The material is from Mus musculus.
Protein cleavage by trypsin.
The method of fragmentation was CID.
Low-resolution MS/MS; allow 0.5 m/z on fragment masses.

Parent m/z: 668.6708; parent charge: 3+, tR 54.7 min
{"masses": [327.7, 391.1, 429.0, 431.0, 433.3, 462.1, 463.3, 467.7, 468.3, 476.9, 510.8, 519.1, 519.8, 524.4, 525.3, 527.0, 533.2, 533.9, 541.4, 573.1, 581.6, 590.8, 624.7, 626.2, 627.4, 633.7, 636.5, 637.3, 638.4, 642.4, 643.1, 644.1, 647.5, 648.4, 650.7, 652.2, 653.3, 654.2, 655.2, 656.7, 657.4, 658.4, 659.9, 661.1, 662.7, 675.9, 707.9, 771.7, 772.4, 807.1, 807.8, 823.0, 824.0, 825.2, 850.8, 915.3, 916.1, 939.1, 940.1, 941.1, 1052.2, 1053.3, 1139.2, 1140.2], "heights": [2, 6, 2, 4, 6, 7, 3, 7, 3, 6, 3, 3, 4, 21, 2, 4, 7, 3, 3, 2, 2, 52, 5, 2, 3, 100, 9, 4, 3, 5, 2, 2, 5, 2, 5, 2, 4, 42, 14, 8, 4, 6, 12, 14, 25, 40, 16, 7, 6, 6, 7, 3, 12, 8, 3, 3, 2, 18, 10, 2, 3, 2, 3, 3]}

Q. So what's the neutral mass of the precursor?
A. 2002.991 Da, i.e. (m/z − 1.00728) × 3.

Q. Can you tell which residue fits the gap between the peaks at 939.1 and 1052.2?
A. The gap is 113.1, which matches leucine or isoleucine (L/I), residue mass 113.1.

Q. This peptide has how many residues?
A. It has 16 residues.

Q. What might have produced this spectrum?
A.
1. [+229.1629]-SHSLPNSLDYAQASER (firm)

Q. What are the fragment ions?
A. y_3 at 391.1, y_4 at 462.1, y_4 iso1 at 463.3, b_8-18^2 at 524.4, b_8^2 at 533.2, b_9^2 at 590.8, y_6-17 at 644.1, b_4 at 654.2, b_4 iso1 at 655.2, y_6 at 661.1, p-18^3 at 662.7, y_12^2 at 675.9, b_11^2 at 707.9, b_12^2 at 771.7, y_7 at 824.0, b_14^2 at 850.8, b_15^2 at 915.3, y_8 at 939.1, y_8 iso1 at 940.1, y_9 at 1052.2, y_9 iso1 at 1053.3, y_10 at 1139.2

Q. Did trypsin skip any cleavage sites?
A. It has none.

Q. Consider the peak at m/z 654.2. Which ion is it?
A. m/z 654.2: b_4, the first 4 residues (SHSL), charge 1+.

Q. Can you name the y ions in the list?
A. y3, y4, y6, y7, y8, y9, y10 and y12.

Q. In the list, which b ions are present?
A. b4, b8, b9, b11, b12, b14 and b15.